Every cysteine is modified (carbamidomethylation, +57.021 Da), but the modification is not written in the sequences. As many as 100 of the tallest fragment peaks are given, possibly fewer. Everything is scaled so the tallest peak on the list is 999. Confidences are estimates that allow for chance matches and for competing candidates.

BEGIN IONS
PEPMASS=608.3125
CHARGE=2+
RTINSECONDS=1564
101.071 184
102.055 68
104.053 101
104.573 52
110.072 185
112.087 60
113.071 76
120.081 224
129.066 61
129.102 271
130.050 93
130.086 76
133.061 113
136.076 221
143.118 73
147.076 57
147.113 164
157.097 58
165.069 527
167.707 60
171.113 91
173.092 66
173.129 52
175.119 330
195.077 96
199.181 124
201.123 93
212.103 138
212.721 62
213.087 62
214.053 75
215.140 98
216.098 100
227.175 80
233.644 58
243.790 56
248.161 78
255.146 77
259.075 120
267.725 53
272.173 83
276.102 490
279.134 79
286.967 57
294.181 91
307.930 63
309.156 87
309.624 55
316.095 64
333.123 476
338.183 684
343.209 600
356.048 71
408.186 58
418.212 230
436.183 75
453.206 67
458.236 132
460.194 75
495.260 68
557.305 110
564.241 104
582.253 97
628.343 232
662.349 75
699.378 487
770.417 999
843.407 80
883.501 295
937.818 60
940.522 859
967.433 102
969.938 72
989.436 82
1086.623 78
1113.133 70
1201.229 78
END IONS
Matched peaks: 175.119 y1 | 272.173 y2 | 343.209 y3 | 458.236 y4 | 557.305 y5 | 628.343 y6 | 699.378 y7 | 770.417 y8 | 883.501 y9 | 940.522 y10 | 276.102 b2 | 333.123 b3 | 255.146 y2-NH3 | 212.103 b2-CH4SO | 259.075 b2-NH3 | 316.095 b3-NH3 | 143.118 int GI-CO | 171.113 int GI | 101.071 imm Q | 104.053 imm M | 112.087 imm R-NH3
Potential peptides: {"M(ox)QGIAAAVDAPR": "firm, 99%"}
Modifications: oxidation on M1
Elemental formula: C50H86N16O17S
Theoretical neutral mass: 1214.6078 Da
Error: +2.2 ppm
Matched intensity: 50%
Species: Mycobacterium tuberculosis
Measured neutral mass: 1214.610 Da
Order not fixed by the main ion series: M1-Q2

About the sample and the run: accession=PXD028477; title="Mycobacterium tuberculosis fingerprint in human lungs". Organisms in this study: Homo sapiens and Mycobacterium tuberculosis H37Rv. Experimental condition: material: exhaled breath condensate; extract: total protein, trypsin digest. The digestion used trypsin. Data acquired on Q Exactive HF-X.